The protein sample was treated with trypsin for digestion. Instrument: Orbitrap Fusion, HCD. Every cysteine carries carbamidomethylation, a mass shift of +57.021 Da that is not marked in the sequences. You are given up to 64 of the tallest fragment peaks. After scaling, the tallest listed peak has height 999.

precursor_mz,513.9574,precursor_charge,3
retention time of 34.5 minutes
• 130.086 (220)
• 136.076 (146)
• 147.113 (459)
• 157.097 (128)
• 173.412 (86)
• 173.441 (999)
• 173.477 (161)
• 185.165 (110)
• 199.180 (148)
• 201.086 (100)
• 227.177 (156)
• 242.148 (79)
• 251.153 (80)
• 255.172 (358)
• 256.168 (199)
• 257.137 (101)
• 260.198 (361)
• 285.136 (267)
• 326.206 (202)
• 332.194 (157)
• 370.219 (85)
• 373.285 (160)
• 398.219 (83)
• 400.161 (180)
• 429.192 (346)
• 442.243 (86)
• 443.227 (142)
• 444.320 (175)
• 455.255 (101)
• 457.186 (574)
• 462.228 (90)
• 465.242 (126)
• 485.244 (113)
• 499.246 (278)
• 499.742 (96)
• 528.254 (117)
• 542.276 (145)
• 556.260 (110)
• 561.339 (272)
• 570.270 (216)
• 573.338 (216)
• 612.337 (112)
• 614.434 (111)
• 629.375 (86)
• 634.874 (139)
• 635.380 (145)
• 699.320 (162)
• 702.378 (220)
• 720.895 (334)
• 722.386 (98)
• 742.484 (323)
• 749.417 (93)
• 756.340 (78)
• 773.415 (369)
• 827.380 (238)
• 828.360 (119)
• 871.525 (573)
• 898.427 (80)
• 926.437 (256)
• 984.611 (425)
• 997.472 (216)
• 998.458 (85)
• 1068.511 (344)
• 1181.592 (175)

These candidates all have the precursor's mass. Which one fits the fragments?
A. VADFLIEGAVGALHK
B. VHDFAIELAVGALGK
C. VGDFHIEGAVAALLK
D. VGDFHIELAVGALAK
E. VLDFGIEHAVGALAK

The peptide is VGDFHIEGAVAALLK (C). The matched b and y ions number 2 for A, 4 for B, 14 for C, 9 for D and 2 for E.

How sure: 99%
Assignments: 147.11 y1 +K, 260.20 y2 +L, 373.29 y3 +L, 444.32 y4 +A, 614.43 y6 +VA, 742.48 y8 +GA, 871.53 y9 +E, 984.61 y10 +I, 561.34 y11++ +H, 634.87 y12++ +F, 720.90 y14++ +GD, 157.10 b2 +VG, 556.26 b5 +DFH, 926.44 b9, 130.09 y1-NH3, 528.25 a5, 256.17 internal-AAL, 398.22 internal-FHI, 400.16 internal-DFH, 457.19 internal-GDFH, 635.38 y12++ iso1